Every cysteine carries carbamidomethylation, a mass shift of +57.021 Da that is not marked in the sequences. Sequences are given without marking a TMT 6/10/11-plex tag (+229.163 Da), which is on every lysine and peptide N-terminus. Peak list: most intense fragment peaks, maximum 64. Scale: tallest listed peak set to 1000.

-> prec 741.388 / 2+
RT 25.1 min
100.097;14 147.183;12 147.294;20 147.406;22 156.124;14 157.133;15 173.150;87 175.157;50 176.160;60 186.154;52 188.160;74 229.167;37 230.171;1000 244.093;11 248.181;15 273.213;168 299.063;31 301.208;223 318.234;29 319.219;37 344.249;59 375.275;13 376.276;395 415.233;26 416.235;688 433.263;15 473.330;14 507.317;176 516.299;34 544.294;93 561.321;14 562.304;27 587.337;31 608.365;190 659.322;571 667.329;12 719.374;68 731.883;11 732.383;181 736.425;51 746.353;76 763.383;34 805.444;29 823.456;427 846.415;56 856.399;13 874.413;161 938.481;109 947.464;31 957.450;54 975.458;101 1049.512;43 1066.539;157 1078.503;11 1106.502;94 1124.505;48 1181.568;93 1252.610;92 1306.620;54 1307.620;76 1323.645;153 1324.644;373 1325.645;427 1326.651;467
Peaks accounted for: 376.28 (y1 +K), 507.32 (y2 +M), 608.37 (y3 +T), 736.43 (y4 +Q), 823.46 (y5 +S), 938.48 (y6 +D), 1066.54 (y7 +Q), 1181.57 (y8 +D), 301.21 (b1 +A), 416.24 (b2 +D), 544.29 (b3 +Q), 659.32 (b4 +D), 746.35 (b5 +S), 874.41 (b6 +Q), 975.46 (b7 +T), 1106.50 (b8 +M), 805.44 (y5-H2O), 1049.51 (y7-NH3), 856.40 (b6-H2O), 957.45 (b7-H2O), 273.21 (a1), 516.30 (a3), 846.42 (a6), 947.46 (a7), 1078.50 (a8), 732.38 (parent-H2O²⁺), 244.09 (int. DQ), 230.17 (cleaved tag)
Best hit: ADQDSQTMK (confidence 0.99)
Theoretical neutral mass: 1480.7597 Da | Share of listed intensity explained: 67% | Bonds covered: 8 of 8 | Source protein: Talin 1 (TLN1, I3K0F0) | Residues: 2453-2461 | Neutral mass: 1480.761 Da | Stretches of unproven order: none

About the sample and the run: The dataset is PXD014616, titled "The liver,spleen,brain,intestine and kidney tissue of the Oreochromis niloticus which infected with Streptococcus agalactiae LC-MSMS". The sample was prepared from Oreochromis niloticus niloticus. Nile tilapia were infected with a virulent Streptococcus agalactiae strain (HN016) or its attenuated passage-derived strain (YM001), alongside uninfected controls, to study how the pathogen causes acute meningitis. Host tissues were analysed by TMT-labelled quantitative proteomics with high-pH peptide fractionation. Protease for the digest: trypsin. Setup: Q Exactive, HCD.